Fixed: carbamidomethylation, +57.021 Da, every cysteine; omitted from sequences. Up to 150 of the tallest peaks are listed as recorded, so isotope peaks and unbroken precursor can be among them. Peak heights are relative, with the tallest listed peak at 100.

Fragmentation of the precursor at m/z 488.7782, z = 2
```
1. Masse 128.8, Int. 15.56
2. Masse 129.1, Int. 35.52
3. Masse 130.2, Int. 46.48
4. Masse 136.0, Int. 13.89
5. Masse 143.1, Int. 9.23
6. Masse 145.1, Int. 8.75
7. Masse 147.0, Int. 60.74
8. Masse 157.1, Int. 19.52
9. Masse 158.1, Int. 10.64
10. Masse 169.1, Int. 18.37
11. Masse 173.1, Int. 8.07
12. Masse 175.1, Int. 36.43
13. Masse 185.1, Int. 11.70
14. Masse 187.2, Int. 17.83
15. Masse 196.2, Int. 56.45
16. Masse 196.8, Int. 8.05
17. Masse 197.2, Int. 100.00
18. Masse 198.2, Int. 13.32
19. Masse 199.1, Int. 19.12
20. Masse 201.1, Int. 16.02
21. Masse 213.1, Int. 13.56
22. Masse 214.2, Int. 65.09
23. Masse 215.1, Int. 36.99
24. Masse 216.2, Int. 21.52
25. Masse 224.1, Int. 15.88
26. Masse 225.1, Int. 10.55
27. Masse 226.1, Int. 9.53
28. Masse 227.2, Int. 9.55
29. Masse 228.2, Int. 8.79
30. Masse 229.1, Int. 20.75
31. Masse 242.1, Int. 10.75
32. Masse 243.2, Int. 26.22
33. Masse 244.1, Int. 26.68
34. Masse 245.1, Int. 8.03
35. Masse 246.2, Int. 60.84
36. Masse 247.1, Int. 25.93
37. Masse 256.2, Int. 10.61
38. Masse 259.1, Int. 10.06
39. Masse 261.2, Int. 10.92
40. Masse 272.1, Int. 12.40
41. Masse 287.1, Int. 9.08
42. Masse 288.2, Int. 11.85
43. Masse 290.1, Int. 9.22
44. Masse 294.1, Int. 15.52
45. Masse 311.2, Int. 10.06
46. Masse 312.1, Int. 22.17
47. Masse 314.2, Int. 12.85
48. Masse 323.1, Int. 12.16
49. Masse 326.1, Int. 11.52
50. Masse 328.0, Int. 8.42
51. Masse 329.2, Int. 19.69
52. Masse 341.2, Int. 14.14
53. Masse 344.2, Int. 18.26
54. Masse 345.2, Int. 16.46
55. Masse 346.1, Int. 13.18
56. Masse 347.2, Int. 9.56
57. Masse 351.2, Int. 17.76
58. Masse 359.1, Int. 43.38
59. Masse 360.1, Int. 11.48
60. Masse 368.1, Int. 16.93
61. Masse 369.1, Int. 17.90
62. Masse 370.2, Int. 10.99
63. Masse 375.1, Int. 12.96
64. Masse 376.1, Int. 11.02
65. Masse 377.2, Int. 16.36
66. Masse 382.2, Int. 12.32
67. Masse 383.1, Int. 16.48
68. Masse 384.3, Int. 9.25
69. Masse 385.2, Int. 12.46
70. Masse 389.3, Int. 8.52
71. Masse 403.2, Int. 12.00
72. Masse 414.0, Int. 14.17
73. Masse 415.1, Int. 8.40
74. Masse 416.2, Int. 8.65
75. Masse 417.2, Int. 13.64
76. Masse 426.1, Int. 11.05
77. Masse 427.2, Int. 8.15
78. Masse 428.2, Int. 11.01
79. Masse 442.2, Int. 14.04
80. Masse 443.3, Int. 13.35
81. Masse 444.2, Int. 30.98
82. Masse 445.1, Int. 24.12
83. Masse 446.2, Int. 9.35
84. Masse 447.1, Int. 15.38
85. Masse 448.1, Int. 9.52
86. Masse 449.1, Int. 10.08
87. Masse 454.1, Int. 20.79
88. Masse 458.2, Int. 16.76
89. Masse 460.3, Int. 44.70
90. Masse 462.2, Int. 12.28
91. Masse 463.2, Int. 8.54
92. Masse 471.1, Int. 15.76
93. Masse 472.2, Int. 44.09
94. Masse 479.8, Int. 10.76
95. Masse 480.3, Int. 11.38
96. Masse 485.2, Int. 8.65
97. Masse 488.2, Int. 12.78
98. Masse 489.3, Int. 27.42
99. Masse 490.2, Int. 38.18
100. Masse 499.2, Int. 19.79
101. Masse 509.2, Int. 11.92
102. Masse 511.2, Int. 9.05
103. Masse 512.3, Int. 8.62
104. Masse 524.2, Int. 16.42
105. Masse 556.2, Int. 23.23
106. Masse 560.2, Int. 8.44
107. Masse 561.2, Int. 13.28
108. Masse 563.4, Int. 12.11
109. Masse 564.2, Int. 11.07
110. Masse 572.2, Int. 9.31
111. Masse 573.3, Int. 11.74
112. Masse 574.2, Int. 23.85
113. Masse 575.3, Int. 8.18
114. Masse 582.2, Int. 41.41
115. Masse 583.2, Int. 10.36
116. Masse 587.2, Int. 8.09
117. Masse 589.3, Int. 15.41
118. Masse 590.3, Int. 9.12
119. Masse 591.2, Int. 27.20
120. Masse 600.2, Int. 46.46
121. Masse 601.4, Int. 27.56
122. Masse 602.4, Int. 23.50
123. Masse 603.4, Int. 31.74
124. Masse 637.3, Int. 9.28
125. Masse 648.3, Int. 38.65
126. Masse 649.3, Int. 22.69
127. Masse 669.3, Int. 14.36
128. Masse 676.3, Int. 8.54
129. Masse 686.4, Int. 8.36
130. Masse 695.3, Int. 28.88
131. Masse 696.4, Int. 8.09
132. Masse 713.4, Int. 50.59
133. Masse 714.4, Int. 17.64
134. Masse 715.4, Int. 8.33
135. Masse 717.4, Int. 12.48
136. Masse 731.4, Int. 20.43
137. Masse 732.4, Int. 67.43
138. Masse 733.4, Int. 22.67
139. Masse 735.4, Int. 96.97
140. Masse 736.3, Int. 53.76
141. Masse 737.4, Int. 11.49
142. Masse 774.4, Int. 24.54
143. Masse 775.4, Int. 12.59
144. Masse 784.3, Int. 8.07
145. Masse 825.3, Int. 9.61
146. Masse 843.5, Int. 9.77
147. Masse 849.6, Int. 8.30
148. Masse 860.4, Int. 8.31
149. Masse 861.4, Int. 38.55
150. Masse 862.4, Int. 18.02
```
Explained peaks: y1 = 147.0, y2 = 246.2, y3 = 359.1, y4 = 460.3, y5 = 591.2, y6 = 648.3, y7 = 735.4, b2 = 242.1, b3 = 329.2, b7 = 731.4, y1-18 = 129.1, b2-18 = 224.1, b3-18 = 311.2, b3-17 = 312.1, b4-17 = 369.1, b5-18 = 499.2, b6-18 = 600.2, b7-18 = 713.4, a2 = 214.2, b4-18 or y7^2 = 368.1, precursor-18^2 = 479.8, y3 iso1 = 360.1, b7-18 iso1 = 714.4, y7 iso1 = 736.3
Ranked matches:
1. QISGMTLVK: 99%
Theoretical neutral mass: 975.5423 Da
Intensity explained: 28%
Bonds covered: 7 of 8
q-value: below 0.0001
Species: Trichodesmium erythraeum

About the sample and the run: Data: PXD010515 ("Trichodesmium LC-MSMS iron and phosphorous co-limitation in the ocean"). The sample originates from Trichodesmium erythraeum IMS101. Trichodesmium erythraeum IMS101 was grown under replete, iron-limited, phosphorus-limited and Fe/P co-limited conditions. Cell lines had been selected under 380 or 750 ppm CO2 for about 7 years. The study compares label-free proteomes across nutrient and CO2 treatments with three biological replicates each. The sample: strain: IMS101. Protease for the digest: trypsin. The instrument used was Orbitrap Fusion. The fragment scans are low resolution (about ±0.5 m/z).